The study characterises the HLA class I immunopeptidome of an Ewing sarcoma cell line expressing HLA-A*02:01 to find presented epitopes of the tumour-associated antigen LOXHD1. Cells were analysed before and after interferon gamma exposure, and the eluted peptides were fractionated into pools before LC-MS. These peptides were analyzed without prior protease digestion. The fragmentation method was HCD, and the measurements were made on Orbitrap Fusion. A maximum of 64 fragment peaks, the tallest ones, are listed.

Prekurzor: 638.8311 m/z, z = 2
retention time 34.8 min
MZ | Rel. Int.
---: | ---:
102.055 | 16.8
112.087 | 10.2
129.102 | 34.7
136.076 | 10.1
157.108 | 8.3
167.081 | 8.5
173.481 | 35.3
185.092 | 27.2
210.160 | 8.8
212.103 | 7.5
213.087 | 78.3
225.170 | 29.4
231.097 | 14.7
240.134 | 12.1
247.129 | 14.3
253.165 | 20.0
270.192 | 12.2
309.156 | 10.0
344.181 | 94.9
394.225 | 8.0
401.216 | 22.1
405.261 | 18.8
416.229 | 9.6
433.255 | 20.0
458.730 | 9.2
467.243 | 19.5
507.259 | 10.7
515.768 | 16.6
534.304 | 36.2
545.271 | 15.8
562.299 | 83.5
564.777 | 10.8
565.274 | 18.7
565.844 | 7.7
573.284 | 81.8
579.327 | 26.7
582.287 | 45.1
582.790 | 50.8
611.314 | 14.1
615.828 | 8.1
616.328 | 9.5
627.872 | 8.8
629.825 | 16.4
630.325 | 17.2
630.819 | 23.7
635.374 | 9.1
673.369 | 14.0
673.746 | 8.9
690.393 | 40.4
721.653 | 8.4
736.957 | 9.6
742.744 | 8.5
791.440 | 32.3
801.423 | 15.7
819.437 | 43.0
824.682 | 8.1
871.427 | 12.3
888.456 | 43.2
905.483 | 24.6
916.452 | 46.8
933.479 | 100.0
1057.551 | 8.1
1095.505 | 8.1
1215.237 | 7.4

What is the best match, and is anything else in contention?
RLYEKENPDI
Posterior probability: 0.99
Alternative assignments: none

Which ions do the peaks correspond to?
102.055: immonium E; 112.087: immonium R-NH3; 136.076: immonium Y; 185.092: internal-PD-CO; 212.103: internal-NP; 213.087: internal-PD; 247.129: y2; 253.165: b2-NH3; 270.192: b2; 344.181: y3; 401.216: b6-H2O^2+; 405.261: a3; 416.229: b3-NH3; 433.255: b3; 458.730: b7-NH3^2+; 467.243: b7^2+; 507.259: b8-NH3^2+; 515.768: b8^2+; 534.304: a4; 545.271: b4-NH3; 562.299: b4; 573.284: b9^2+; 629.825: precursor-H2O^2+; 630.325: precursor-H2O^2+ isotope; 673.369: b5-NH3; 690.393: b5; 791.440: a6; 801.423: b6-H2O; 819.437: b6; 905.483: a7; 916.452: b7-NH3; 933.479: b7

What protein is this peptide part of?
WW domain-binding protein 11 (WBP11, Q9Y2W2), residues 94 to 103.

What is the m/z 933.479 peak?
The peak at m/z 933.479 is the ion b7, which here means the first 7 residues (RLYEKEN), charge 1+.

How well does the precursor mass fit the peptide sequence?
+1.4 ppm, based on a calculated m/z of 638.8302.

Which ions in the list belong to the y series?
y2 and y3.